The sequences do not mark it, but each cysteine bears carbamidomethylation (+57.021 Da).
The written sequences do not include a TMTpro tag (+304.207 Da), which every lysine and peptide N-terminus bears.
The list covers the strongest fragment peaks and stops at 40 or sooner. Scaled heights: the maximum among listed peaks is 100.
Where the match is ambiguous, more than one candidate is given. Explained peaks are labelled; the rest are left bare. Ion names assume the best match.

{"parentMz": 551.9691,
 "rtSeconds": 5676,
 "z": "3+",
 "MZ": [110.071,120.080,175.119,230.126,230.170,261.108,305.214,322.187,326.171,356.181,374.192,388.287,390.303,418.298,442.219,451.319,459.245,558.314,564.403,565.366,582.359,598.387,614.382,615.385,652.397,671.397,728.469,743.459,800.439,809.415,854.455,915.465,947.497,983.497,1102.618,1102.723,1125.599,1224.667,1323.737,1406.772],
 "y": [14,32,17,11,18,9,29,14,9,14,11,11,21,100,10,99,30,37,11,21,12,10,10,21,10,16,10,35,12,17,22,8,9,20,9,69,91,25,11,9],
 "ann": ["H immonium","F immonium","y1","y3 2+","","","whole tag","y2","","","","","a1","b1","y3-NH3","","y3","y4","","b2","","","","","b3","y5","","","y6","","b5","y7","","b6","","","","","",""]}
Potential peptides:
  IFSSDELVHFR: 0.99
Modifications: only the fixed ones
Matched intensity: 45%
From protein: Midasin (Mdn1, A2ANY6)
Residues: 209-219

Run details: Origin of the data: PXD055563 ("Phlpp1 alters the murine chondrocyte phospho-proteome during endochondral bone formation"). The sample was taken from Mus musculus. Sample details: material: chondrocytes; extract: total protein (unenriched); fraction: 09. Protein digestion was performed with trypsin. Measurements were performed with Orbitrap Fusion Lumos as the instrument.